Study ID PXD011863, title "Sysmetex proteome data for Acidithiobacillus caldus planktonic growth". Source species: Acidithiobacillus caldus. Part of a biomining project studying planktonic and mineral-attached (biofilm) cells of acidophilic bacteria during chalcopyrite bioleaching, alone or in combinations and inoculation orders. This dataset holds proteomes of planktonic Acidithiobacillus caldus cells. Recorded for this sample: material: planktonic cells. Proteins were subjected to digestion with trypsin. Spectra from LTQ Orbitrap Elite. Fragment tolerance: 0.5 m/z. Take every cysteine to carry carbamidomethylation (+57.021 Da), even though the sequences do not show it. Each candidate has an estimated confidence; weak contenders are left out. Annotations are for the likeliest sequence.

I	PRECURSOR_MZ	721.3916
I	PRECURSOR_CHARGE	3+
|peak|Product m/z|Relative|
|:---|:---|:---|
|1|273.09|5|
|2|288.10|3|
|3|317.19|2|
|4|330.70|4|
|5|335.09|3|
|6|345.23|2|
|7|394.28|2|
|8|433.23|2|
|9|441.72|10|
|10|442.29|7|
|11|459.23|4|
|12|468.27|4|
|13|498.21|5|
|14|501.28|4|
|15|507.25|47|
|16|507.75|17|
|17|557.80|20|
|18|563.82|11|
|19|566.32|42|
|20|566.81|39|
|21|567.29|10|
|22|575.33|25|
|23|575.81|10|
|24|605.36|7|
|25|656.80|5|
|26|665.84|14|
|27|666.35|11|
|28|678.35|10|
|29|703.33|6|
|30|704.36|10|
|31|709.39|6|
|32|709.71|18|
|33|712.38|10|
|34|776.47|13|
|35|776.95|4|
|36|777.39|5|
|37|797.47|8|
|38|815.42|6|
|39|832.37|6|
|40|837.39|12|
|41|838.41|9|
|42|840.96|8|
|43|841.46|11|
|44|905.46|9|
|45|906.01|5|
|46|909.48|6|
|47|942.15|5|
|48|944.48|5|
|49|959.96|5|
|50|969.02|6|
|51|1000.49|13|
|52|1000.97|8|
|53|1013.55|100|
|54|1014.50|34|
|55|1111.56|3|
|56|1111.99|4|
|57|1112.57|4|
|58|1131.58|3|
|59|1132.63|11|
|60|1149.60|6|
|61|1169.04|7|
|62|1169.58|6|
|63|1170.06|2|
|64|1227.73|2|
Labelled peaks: 501.28 y4, 1013.55 y9, 507.25 y9++, 563.82 y10++ +L, 1227.73 y11 +T, 905.46 y16++, 1149.60 b10, 575.33 b10++, 709.71 b13++ +PDG, 944.48 b17++, 335.09 b3-H2O, 433.23 b4-NH3, 1131.58 b10-H2O, 1132.63 b10-NH3, 566.32 b10-H2O++, 1014.50 y9 isotope
Putative peptide: QSHPKPFLTLPDGENLLQK
P(correct): 90%
Mods: none
Elemental formula: C98H156N26O29
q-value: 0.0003
Protein: mannose-1-phosphate guanylyltransferase (BAE30_01215, A0A1E7Z2U2)
Organism: Acidithiobacillus caldus
Order not shown by the fragments: Q1-H3, P4-L8, P11-G13, E14-N15, Q18-K19